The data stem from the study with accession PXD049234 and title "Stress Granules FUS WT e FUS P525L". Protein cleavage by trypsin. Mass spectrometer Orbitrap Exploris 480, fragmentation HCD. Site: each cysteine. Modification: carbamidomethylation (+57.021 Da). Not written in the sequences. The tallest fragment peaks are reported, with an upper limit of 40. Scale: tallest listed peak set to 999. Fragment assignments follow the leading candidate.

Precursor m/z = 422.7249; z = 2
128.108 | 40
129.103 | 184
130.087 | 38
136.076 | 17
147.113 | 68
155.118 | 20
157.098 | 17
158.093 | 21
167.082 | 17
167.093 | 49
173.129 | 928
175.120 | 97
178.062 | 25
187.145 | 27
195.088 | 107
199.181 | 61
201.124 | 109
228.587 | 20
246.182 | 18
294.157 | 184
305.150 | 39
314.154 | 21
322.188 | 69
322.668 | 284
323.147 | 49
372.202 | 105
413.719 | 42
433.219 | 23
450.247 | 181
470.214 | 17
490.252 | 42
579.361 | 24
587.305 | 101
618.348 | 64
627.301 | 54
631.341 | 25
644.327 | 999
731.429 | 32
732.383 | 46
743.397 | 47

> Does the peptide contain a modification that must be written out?
No, none to report.

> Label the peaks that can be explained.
[(175.120, "y1 +R"), (322.188, "y2 +F"), (450.247, "y3 +Q"), (587.305, "y4 +H"), (294.157, "y4^2"), (644.327, "y5 +G"), (322.668, "y5^2"), (743.397, "y6 +V"), (372.202, "y6^2"), (201.124, "b2 +TV"), (158.093, "y1-NH3"), (433.219, "y3-NH3"), (627.301, "y5-NH3"), (314.154, "y5-NH3^2"), (173.129, "a2"), (413.719, "p-H2O^2"), (129.103, "internal VG-CO"), (157.098, "internal VG"), (167.093, "internal GH-CO"), (195.088, "internal GH"), (323.147, "internal GHQ"), (470.214, "internal GHQF")]

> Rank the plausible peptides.
TVGHQFR, 99%

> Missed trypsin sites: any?
Missed sites: 0.

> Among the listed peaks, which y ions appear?
y1, y2, y3, y4, y5 and y6.

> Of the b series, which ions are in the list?
b2.